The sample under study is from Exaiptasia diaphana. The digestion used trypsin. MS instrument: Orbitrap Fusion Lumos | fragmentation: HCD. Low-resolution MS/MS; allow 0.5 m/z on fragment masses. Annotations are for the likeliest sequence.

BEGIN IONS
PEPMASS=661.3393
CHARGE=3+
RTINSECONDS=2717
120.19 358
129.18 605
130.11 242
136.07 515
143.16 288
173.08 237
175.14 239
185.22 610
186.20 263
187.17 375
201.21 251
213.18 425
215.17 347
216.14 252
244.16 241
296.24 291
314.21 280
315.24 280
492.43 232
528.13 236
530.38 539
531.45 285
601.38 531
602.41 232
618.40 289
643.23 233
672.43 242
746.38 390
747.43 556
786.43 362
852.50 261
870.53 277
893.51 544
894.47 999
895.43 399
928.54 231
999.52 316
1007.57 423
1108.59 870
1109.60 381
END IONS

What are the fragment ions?
mz,ion
175.14,y1 +R
530.38,y5
601.38,y6 +A
672.43,y7 +A
786.43,y8 +N
928.54,y10 +AA
999.52,y11 +A
201.21,b2 +EA
870.53,b9
492.43,b10^2+ +I
852.50,b9-18
746.38,b17-18^2+
173.08,a2
244.16,a3
528.13,b11^2+ or b6
602.41,y6 isotope

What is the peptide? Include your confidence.
#1 EAAGQATQLIAAANAAGPSNR | very high

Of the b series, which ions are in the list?
b2, b9 and b10.